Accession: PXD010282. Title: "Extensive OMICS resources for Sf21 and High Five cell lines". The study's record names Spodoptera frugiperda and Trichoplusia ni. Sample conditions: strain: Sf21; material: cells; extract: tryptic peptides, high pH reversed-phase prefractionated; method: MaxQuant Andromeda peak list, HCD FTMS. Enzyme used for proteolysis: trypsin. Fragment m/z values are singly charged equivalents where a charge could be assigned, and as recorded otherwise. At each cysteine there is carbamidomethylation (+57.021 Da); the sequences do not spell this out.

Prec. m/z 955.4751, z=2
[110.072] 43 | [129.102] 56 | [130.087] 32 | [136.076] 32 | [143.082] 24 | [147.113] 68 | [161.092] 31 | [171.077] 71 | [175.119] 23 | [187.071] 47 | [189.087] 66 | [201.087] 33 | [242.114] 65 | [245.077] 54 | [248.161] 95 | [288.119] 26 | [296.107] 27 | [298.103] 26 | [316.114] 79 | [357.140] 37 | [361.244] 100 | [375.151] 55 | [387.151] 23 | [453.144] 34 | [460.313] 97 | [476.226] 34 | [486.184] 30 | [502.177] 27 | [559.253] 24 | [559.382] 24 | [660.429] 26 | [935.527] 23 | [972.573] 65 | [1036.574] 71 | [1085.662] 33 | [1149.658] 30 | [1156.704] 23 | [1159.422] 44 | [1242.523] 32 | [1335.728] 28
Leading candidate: STADEADALTQM(+15.99)TVVLTK
Probability: 99%
Precursor error: +0.3 ppm
Share of listed intensity explained: 79%
Backbone bonds with an ion: 12 of 17
Neutral mass: 1908.936 Da
Interpreted peaks: 129.102 [y1-H2O] | 130.087 [y1-NH3] | 147.113 [y1] | 161.092 [a2] | 171.077 [b2-H2O] | 187.071 [internal AD] | 189.087 [b2] | 201.087 [internal EA] | 242.114 [b3-H2O] | 245.077 [internal DE] | 248.161 [y2] | 288.119 [internal TAD] | 298.103 [internal ADE-H2O] | 316.114 [internal ADE] | 357.140 [b4-H2O] | 361.244 [y3] | 375.151 [b4] | 387.151 [internal ADEA] | 460.313 [y4] | 486.184 [b5-H2O] | 559.382 [y5] | 660.429 [y6] | 935.527 [y8] | 972.573 [y9-CH4SO] | 1036.574 [y9] | 1085.662 [y10-CH4SO] | 1149.658 [y10] | 1335.728 [y12]